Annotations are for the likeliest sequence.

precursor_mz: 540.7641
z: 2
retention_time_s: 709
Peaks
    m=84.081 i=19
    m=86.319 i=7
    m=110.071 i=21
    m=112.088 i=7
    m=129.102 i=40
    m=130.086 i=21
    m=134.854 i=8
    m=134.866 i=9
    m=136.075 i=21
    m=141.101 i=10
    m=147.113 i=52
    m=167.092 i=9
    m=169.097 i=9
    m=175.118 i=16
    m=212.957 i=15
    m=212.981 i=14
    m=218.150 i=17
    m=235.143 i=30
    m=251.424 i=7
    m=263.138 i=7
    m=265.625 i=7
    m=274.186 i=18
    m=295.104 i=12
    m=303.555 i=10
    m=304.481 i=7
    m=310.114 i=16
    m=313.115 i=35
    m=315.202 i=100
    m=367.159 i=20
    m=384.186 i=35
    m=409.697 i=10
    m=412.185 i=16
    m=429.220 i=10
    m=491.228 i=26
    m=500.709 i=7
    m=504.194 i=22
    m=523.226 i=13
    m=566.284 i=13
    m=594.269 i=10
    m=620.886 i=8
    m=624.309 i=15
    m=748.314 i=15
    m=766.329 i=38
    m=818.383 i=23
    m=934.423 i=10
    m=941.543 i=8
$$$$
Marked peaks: y_1 +K at 147.113, y_2 +A at 218.150, y_3 +P at 315.202, y_6 +HGD at 624.309, y_8 +GH at 818.383, y_8²⁺ at 409.697, y_9²⁺ +Y at 491.228, b_2 +VY at 263.138, b_5 +GHH at 594.269, b_7 +GD at 766.329, b_9 +PA at 934.423, y_1-H2O at 129.102, y_1-NH3 at 130.086, b_7-H2O at 748.314, a_2 at 235.143, a_5 at 566.284, int(PA-CO) at 141.101, int(PA) at 169.097, int(HGD) at 310.114, K-NH3 immonium at 84.081, H immonium at 110.071, Y immonium at 136.075
Rank 1: VYGHHGDPAK
Confidence: high, 99%
Modified residues: none
Monoisotopic mass: 1079.5148 Da
Precursor mass error: -1.1 ppm
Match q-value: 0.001
Protein: Enoyl-[acyl-carrier-protein] reductase, mitochondrial (MECR, Q7YS70)
Location: 47-56
Precursor neutral mass: 1079.514 Da
Termini: one end was not made by the enzyme
Residues the ladder does not order: G3-H4, G6-D7

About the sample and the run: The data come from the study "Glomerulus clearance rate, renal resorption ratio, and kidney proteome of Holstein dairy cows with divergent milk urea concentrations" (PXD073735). Sample source (organism): Bos taurus. Sample conditions: strain: German Holstein; material: kidney cortex and medulla; medium: total mixed ration, 15% crude protein. Protease for the digest: trypsin. Acquisition was done on Q Exactive HF.